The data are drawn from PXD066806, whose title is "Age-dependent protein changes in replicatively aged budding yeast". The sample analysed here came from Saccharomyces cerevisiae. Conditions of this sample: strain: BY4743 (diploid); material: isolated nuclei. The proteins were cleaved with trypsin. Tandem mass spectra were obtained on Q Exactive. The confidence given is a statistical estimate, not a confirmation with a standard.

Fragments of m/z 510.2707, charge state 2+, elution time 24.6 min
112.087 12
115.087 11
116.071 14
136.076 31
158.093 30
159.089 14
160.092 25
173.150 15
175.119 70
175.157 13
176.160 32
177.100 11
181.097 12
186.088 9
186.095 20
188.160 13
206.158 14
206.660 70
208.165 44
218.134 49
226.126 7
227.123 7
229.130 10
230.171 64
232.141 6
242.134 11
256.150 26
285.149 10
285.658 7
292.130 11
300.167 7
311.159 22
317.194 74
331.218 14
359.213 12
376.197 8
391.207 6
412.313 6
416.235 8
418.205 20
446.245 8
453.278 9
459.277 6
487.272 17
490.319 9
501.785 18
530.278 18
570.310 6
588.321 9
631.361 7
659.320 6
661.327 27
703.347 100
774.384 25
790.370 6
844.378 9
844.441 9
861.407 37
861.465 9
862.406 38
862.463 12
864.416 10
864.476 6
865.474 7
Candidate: (tmt)-EGATDAAR
Assignment confidence: 0.99
Modified residues: a TMT 6/10/11-plex tag on the N-terminus; Elemental formula: C38[13C]4H71N12[15N]O16; Mass error: +2.2 ppm; Intensity explained: 39%; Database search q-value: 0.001; Neutral mass: 1018.527 Da; Peptide ends: one end was not made by the enzyme; Stretches of unproven order: none
Fragment assignments: 112.087 Imm-R-NH3, 158.093 y1-NH3+, 175.119 y1+, 229.130 y2-NH3+, 230.171 cleaved tag, 300.167 y3-NH3+, 317.194 y3+, 331.218 a1+, 359.213 b1+, 416.235 b2+, 459.277 a3+, 487.272 b3+, 570.310 b4-H2O+, 588.321 b4+, 661.327 y7+, 703.347 b5+, 774.384 b6+